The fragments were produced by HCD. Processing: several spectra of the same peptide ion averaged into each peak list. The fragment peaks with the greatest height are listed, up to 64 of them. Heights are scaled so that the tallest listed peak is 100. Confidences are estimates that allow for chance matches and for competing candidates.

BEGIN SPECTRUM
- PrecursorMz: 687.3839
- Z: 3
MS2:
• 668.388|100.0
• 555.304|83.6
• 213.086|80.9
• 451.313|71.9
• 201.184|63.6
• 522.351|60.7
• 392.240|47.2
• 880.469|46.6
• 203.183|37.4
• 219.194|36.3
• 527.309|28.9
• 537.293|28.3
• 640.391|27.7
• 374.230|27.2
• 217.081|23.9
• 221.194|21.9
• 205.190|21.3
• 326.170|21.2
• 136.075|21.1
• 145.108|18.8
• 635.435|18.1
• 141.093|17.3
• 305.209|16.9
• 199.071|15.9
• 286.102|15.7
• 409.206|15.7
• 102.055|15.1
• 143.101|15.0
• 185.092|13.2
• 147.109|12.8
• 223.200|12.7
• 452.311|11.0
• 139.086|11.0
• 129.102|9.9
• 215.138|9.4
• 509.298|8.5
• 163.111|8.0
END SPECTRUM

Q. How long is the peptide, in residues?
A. Length: 13 residues.

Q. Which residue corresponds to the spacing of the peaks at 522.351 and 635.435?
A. The difference is 113.084, which corresponds to leucine or isoleucine (L/I), residue mass 113.084.

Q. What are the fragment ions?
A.
451.313: y1
522.351: y2
635.435: y3
392.240: b1
555.304: b2
668.388: b3
880.469: b5
374.230: y4-17(2+)
537.293: b2-18
527.309: a2
640.391: a3
185.092: internal PD-28
199.071: internal TD-18
213.086: internal PD
215.138: internal LT
217.081: internal TD
326.170: internal LPD
102.055: E immonium
136.075: Y immonium
305.209: whole tag
452.311: y1 M+1

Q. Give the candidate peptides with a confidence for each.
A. [+304.2054]-SYLPDLTDSELAK[+304.2054]
Confidence in the match: 99%

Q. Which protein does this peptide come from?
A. Ribulose bisphosphate carboxylase small subunit 1A, chloroplastic (RBCS-1A, P10795), residues 71 to 83.

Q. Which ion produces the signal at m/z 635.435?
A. The ion observed at m/z 635.435 is y3. It represents the last 3 residues (LAK), charge 1+.

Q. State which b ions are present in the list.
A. b1, b2, b3 and b5.

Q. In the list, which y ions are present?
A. y1, y2 and y3.